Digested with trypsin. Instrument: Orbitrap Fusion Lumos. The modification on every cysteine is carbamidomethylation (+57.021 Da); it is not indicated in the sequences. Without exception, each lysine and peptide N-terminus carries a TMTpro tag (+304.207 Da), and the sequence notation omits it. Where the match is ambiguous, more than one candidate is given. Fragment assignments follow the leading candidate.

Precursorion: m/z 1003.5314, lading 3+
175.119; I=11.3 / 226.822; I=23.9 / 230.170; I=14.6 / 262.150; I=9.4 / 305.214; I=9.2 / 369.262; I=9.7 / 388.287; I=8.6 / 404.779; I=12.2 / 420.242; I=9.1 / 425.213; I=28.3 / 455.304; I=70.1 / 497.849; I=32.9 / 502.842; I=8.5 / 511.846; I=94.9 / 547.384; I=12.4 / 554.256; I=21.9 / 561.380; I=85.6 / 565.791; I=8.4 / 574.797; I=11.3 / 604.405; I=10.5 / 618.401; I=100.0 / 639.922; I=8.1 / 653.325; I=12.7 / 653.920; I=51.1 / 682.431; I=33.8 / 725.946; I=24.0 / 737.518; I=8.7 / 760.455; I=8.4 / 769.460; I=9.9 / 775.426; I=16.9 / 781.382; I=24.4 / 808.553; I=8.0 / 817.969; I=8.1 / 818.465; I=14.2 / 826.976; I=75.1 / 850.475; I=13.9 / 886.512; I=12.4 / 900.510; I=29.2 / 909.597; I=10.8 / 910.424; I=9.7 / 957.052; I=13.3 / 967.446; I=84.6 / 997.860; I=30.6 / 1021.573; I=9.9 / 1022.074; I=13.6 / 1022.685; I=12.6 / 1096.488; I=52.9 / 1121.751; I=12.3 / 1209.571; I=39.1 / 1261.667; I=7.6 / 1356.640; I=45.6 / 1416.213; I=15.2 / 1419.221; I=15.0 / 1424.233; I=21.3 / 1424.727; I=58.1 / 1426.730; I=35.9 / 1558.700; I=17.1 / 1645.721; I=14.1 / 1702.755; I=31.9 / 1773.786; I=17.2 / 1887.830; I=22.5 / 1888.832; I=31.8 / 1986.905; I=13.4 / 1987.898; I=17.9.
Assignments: 175.119 [y1+ +R], 262.150 [y2+ +S], 425.213 [y3+ +Y], 554.256 [y4+ +E], 653.325 [y5+ +V], 781.382 [y6+ +Q], 910.424 [y7+ +E], 967.446 [y8+ +G], 1096.488 [y9+ +E], 1209.571 [y10+ +L], 1356.640 [y11+ +F], 1558.700 [y13+ +SD], 1645.721 [y14+ +S], 1702.755 [y15+ +G], 1773.786 [y16+ +A], 1887.830 [y17+ +N], 1986.905 [y18+ +V], 737.518 [b1+ +K], 369.262 [b1++], 808.553 [b2+ +A], 404.779 [b2++], 909.597 [b3+ +T], 455.304 [b3++], 1022.685 [b4+ +I], 511.846 [b4++], 1121.751 [b5+ +V], 561.380 [b5++], 618.401 [b6++ +N], 653.920 [b7++ +A], 682.431 [b8++ +G], 725.946 [b9++ +S], 769.460 [b10++ +S], 826.976 [b11++ +D], 900.510 [b12++ +F], 957.052 [b13++ +L], 1021.573 [b14++ +E], 502.842 [b4-H2O++], 760.455 [b10-H2O++], 817.969 [b11-H2O++], 818.465 [b11-NH3++], 997.860 [precursor-NH3+++], 305.214 [intact tag], 1022.074 [b14++ iso1], 1888.832 [y17+ iso1], 1987.898 [y18+ iso1]
Plausible peptides:
1. KATIVNAGSSDFLEGEQVEYSR - confident
Modified residues: only the fixed ones
Molecular formula: C119[13C]14H212N30[15N]4O44
Calculated mass: 3007.5748 Da
Mass error: -0.8 ppm
Bond coverage: 21 of 21
Order not shown by the fragments: none